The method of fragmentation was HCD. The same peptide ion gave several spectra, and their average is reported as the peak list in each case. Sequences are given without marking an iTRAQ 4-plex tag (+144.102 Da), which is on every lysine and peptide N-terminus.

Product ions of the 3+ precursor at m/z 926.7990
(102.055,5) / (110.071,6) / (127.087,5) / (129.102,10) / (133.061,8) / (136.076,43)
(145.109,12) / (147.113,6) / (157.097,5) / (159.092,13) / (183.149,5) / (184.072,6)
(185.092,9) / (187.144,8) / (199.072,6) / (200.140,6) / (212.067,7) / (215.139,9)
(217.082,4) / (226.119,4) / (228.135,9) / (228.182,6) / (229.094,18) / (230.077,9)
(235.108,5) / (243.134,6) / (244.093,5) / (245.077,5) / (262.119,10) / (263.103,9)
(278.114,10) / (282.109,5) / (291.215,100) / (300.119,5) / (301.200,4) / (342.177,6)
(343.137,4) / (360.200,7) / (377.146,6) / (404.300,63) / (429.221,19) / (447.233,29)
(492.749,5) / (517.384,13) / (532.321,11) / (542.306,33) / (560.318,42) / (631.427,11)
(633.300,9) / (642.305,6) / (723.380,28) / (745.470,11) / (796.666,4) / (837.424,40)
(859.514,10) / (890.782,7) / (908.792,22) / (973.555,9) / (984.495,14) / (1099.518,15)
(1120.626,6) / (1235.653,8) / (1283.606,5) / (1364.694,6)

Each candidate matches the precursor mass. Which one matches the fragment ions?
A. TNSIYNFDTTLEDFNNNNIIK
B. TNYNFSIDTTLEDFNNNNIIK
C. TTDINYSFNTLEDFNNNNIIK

Candidate A, TNSIYNFDTTLEDFNNNNIIK. Matched b and y ions per candidate: 17 for A, 13 for B and 10 for C.

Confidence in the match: confident, 99%
Fragment annotation: 291.22 is y1 | 404.30 is y2 | 517.38 is y3 | 631.43 is y4 | 745.47 is y5 | 859.51 is y6 | 973.56 is y7 | 1120.63 is y8 | 1235.65 is y9 | 1364.69 is y10 | 360.20 is b2 | 447.23 is b3 | 560.32 is b4 | 723.38 is b5 | 837.42 is b6 | 984.50 is b7 | 1099.52 is b8 | 429.22 is b3-H2O | 542.31 is b4-H2O | 1283.61 is b10-H2O | 532.32 is a4 | 187.14 is int. TL-CO | 199.07 is int. DT-H2O | 200.14 is int. NI-CO | 215.14 is int. TL | 217.08 is int. DT | 228.14 is int. NI | 229.09 is int. NN | 235.11 is int. FD-CO | 243.13 is int. LE | 245.08 is int. ED | 262.12 is int. NF | 263.10 is int. FD | 278.11 is int. YN | 342.18 is int. NNI | 343.14 is int. NNN | 377.15 is int. NFD | 102.06 is imm E | 136.08 is imm Y | 145.11 is tag ion